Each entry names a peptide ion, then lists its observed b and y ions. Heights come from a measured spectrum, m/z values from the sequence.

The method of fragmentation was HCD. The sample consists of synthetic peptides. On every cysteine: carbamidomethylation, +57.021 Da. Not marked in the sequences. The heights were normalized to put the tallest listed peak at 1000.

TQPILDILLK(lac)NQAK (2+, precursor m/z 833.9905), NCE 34
230.114  1000 (b2); 1227.731  976 (y10)
886.536  807 (y7); 1437.868  794 (y12)
660.367  727 (y5); 1114.647  725 (y9)
773.452  672 (y6); 460.251  605 (y4)
999.620  436 (y8); 440.250  254 (b4)
1340.815  155 (y11); 218.150  154 (y2)
327.166  120 (b3); 553.334  115 (b5)
719.437  109 (y12++); 346.208  105 (y3)
147.113  104 (y1); 668.361  21 (b6)

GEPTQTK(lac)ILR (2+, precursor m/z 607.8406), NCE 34
514.809  1000 (y8++); 931.557  770 (y7)
830.509  741 (y6); 1028.610  730 (y8)
702.451  564 (y5); 175.119  239 (y1)
601.403  221 (y4); 466.282  210 (y7++)
187.071  153 (b2); 401.287  152 (y3)
288.203  141 (y2); 415.758  42 (y6++)
385.172  15 (b4); 284.124  10 (b3)
351.729  9 (y5++)

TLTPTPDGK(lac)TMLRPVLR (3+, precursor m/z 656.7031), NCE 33
727.911  1000 (y12++); 826.961  951 (y14++)
621.871  520 (y10++); 215.139  352 (b2)
877.485  299 (y15++); 778.435  217 (y13++)
175.119  126 (y1); 679.385  120 (y11++)
316.187  102 (b3); 484.324  53 (y4)
791.419  40 (b14++); 1084.552  28 (b10)
542.780  28 (b10++); 493.302  15 (y8++)
288.203  10 (y2); 1242.735  9 (y10)

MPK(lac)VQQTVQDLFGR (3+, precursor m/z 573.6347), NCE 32
735.378  1000 (y6); 492.293  270 (y4)
528.285  225 (b4); 607.320  204 (y5)
834.447  178 (y7); 656.344  162 (b5)
175.119  148 (y1); 784.402  129 (b6)
232.140  125 (y2); 885.450  121 (b7)
429.217  117 (b3); 379.209  109 (y3)
328.675  102 (b5++); 443.229  86 (b7++)
935.495  82 (y8); 392.705  66 (b6++)
1227.604  51 (b10); 492.763  24 (b8++)
1063.553  11 (y9); 229.101  6 (b2)
794.428  6 (y13++); 596.309  6 (y10++)

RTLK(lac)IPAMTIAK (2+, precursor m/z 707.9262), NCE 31
147.113  1000 (y1); 218.150  635 (y2)
684.440  417 (b5); 426.769  269 (b7++)
983.571  265 (b8); 1084.618  243 (b9)
1197.702  218 (b10); 1268.740  203 (b11)
852.530  203 (b7); 731.412  166 (y7)
542.813  142 (b9++); 331.234  134 (y3)
492.289  130 (b8++); 391.250  108 (b6++)
432.282  83 (y4); 571.356  75 (b4)
1258.744  19 (y11); 781.493  16 (b6)
599.355  16 (b10++); 366.210  15 (y7++)
634.359  14 (y6)

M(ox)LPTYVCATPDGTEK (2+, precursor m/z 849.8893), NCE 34
646.304  1000 (y6); 818.389  399 (y8)
147.113  348 (y1); 747.352  299 (y7)
261.127  232 (b2); 434.225  227 (y4)
489.713  112 (y9++); 622.291  86 (b5)

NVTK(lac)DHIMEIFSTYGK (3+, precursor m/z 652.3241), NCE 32
871.427  1000 (y14++); 147.113  644 (y1)
702.346  576 (y6); 214.119  531 (b2)
204.134  524 (y2); 555.277  471 (y5)
367.198  381 (y3); 258.145  327 (b4++)
820.903  263 (y13++); 815.430  152 (y7)
408.219  133 (y7++); 1325.656  117 (y11)
904.930  99 (b15++); 1075.513  87 (y9)
440.730  80 (b7++); 1188.597  49 (y10)
1011.493  40 (b8); 468.245  29 (y4)
384.188  29 (b6++)

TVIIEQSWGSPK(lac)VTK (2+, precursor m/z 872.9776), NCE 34
201.123  1000 (b2); 644.398  859 (y5)
314.207  710 (b3); 788.451  608 (y7)
1061.563  464 (y9); 974.531  374 (y8)
1318.664  364 (y11); 347.229  209 (y3)
731.430  202 (y6); 1189.621  185 (y10)
1431.748  175 (y12); 248.160  166 (y2)
147.113  92 (y1); 427.292  85 (b4)
556.334  52 (b5); 1544.832  43 (y13)
547.345  41 (y4); 771.425  32 (b7)
957.504  18 (b8)

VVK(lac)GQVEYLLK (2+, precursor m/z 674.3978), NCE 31
949.535  1000 (y8); 1149.651  522 (y9)
199.144  460 (b2); 575.329  374 (y9++)
147.113  310 (y1); 399.260  290 (b3)
764.455  280 (y6); 536.344  270 (y4)
260.197  259 (y2); 665.387  221 (y5)
373.281  177 (y3); 892.514  162 (y7)
456.282  92 (b4); 624.864  63 (y10++)
488.261  43 (b8++); 1248.720  24 (y10)
342.208  24 (b6++); 584.340  15 (b5)
975.515  14 (b8); 1088.599  13 (b9)
683.409  11 (b6); 812.451  6 (b7)
446.761  6 (y7++); 1201.683  4 (b10)

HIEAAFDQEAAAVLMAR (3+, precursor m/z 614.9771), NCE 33
731.423  1000 (y7); 522.267  944 (b5)
660.386  828 (y6); 802.460  781 (y8)
175.119  744 (y1); 669.336  699 (b6)
589.349  576 (y5); 490.281  545 (y4)
784.362  491 (b7); 912.421  420 (b8)
521.235  374 (b9++); 377.197  266 (y3)
931.503  256 (y9); 451.230  252 (b4)
251.150  237 (b2); 1041.464  214 (b9)
556.754  211 (b10++); 392.685  152 (b7++)
246.156  135 (y2); 456.714  130 (b8++)
1254.575  122 (b12); 226.119  91 (b4++)
335.171  86 (b6++); 380.193  81 (b3)
1112.501  72 (b10)